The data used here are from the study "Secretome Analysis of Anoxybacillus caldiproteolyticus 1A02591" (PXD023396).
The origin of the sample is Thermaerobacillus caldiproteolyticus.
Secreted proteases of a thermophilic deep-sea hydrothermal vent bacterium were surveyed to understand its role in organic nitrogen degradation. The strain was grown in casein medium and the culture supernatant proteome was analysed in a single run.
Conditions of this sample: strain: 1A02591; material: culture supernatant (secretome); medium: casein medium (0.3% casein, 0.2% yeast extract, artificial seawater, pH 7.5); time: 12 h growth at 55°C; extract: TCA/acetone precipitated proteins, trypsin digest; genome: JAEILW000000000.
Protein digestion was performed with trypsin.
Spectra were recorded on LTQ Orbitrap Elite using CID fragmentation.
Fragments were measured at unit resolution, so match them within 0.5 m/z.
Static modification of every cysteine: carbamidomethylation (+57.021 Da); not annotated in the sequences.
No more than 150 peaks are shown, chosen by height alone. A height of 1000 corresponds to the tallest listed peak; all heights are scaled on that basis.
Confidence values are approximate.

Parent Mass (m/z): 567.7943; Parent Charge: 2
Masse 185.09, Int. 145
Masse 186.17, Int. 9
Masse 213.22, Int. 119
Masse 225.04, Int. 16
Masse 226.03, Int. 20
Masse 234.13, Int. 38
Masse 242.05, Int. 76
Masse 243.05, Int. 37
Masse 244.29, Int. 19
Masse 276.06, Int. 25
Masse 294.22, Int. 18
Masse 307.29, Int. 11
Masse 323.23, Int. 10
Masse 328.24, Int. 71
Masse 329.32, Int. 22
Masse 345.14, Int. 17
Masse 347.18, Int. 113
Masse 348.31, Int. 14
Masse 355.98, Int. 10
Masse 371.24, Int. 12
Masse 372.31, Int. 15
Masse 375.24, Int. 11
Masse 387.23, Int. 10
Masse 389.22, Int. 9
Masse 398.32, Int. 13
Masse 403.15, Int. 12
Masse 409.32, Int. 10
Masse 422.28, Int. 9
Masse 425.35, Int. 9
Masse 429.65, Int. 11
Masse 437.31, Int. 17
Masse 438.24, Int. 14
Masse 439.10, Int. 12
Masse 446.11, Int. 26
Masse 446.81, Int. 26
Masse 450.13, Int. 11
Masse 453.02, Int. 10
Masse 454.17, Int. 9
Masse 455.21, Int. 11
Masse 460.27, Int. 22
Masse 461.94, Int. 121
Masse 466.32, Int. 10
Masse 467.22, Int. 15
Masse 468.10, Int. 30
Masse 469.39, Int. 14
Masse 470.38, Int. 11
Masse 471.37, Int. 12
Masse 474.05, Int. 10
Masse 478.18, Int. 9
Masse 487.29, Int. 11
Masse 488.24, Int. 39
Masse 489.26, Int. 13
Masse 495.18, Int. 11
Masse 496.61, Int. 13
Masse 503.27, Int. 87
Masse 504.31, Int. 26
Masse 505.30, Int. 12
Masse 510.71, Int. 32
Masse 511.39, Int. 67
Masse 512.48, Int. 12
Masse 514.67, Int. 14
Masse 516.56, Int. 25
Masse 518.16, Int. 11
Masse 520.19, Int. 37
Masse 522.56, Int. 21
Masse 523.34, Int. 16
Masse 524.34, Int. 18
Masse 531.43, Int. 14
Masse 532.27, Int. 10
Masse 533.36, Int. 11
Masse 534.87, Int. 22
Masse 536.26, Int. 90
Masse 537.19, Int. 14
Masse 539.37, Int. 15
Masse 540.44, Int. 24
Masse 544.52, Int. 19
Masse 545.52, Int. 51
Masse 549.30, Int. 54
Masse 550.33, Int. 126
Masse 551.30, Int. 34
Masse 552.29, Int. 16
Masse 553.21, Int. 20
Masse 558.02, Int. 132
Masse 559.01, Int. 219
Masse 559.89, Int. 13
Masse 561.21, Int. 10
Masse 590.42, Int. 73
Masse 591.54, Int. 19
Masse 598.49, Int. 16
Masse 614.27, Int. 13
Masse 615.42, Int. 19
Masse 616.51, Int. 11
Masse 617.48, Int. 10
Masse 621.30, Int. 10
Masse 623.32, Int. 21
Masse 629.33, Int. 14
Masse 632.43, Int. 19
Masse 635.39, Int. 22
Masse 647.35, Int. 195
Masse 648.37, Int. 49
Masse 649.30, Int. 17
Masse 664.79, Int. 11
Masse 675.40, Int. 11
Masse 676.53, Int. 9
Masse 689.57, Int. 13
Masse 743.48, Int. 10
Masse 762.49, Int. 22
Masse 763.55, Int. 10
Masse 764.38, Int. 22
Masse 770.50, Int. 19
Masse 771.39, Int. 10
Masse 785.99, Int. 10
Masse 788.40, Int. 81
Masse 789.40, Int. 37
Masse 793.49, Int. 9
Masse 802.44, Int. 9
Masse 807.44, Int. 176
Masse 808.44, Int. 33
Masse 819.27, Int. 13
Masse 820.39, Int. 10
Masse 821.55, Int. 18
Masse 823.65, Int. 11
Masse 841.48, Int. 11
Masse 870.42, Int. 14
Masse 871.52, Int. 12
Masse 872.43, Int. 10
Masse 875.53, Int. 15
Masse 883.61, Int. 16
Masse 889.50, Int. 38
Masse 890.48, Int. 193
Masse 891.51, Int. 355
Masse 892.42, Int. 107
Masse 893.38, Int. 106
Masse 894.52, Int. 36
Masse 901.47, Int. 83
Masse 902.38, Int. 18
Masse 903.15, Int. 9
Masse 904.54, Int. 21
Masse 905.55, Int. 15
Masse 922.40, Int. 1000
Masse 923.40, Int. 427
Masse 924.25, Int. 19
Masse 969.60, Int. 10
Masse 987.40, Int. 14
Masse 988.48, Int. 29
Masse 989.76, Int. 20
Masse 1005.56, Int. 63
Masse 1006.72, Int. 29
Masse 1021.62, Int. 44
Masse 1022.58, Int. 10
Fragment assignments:
  185.09 a2
  213.22 b2
  234.13 y2
  328.24 b3
  347.18 y3
  460.27 a4
  461.94 y9^2+
  488.24 b4
  489.26 b4 13C
  503.27 y5
  504.31 y5 13C
  511.39 y10^2+
  559.01 precursor-18^2+
  590.42 y6
  591.54 y6 13C
  647.35 y7
  648.37 y7 13C
  788.40 b8
  807.44 y8
  808.44 y8 13C
  901.47 b9
  902.38 b9 13C
  904.54 y9-18
  905.55 y9-18 13C
  922.40 y9
  923.40 y9 13C
  988.48 b10
  1021.62 y10
  1022.58 y10 13C
Suggested sequence: LVDCGSGVLSK
Match confidence: almost certain, 99%
Lower-ranked matches: n/a
Molecular formula: C47H83N13O17S
Calculated monoisotopic mass: 1133.5751 Da
Bond coverage: 9 of 10
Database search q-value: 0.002
Order not fixed by the main ion series: G7-V8